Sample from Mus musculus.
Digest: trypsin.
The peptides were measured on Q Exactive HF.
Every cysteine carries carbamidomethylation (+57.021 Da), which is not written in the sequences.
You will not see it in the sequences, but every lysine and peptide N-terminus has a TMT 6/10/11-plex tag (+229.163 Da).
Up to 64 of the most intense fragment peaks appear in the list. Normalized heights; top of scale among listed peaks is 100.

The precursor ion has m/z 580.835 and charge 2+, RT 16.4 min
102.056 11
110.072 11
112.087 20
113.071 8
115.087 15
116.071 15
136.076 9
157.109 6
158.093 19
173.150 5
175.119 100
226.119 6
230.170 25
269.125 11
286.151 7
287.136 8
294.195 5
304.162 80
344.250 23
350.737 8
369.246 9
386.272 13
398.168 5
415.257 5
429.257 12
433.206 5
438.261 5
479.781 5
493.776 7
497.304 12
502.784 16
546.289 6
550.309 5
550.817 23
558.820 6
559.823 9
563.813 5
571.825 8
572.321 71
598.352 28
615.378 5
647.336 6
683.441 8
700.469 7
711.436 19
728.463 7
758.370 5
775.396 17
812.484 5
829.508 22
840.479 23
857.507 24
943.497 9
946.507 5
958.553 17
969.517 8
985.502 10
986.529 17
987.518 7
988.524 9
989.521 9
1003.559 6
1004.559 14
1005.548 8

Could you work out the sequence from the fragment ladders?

The precursor m/z of 580.835 at charge 2+ translates to a neutral mass of 1159.655 Da.

y series | from C-terminus | start H2O + H+ (19.018):
y1 175.119: +156.101 = R
y2 304.162: +129.043 = E
y3 433.206: +129.044 = E
y4 546.289: +113.083 = L/I
y5 647.336: +101.047 = T
y6 775.396: +128.060 = Q
Last y ion to MH+: 385.27 = R with the terminal +229.16

Beginning at a proton (1.007), read the b ions from the N-terminus:
b1 386.272: +385.265 = R with the terminal +229.16
b3 615.378: +229.106 = possibly Q + T (order not shown)
b4 728.463: +113.085 = L/I
b5 857.507: +129.044 = E
Remaining mass between the last b ion and MH+ - H2O: 285.15 = possibly E + R, or V + W (order not shown)

We match the spectrum to RQTIEER, calculated mass 1159.651 Da. Note that the steps do not separate L from I.

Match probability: 99%
Fragment matches:
imm E: 102.056
imm R-NH3: 112.087
y1-H2O: 157.109
y1-NH3: 158.093
y1: 175.119
cleaved tag: 230.170
y2-H2O: 286.151
y2-NH3: 287.136
y2: 304.162
b1: 386.272
b5++: 429.257
y3: 433.206
b6++: 493.776
b2-NH3: 497.304
y4: 546.289
prec-H2O++: 571.825
prec-NH3++: 572.321
b3-NH3: 598.352
b3: 615.378
y5: 647.336
a4: 700.469
b4-NH3: 711.436
b4: 728.463
y6-NH3: 758.370
y6: 775.396
a5: 829.508
b5-NH3: 840.479
b5: 857.507
b6-NH3: 969.517